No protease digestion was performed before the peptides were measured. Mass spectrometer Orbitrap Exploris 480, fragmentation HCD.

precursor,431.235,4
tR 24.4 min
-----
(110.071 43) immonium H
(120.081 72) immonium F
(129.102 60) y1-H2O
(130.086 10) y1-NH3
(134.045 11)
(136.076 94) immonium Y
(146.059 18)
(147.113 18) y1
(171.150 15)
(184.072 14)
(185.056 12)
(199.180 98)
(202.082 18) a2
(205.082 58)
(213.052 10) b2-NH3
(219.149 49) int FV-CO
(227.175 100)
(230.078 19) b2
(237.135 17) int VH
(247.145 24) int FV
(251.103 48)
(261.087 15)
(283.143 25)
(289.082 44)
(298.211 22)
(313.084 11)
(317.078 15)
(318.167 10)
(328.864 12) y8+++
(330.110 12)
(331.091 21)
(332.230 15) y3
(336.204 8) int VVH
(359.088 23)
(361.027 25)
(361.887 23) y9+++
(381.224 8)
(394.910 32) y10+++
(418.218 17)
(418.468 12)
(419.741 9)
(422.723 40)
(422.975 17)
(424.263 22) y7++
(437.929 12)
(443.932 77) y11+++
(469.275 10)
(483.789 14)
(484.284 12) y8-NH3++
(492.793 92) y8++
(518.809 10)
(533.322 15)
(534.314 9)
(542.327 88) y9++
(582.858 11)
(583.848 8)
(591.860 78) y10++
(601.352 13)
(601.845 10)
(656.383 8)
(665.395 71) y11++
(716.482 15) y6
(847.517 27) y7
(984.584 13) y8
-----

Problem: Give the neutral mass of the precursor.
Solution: (m/z − 1.00728) × 4 = 1720.911 Da.

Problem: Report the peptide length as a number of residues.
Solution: Its length is 14 residues.

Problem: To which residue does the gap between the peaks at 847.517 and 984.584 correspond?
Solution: Delta = 137.067; match: histidine (H) (residue mass 137.059).

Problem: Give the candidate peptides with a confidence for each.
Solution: NDYFVVHMKQKGKK
Confidence: 99%

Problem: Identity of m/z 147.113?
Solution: The m/z 147.113 peak is y1, meaning the last residue (K), charge 1+.

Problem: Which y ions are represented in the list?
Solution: y1, y3, y6, y7, y8, y9, y10 and y11.

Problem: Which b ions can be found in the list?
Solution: b2.

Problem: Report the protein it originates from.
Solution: Protein S100-A10 (S100A10, P60903, Homo sapiens), residues 84 to 97.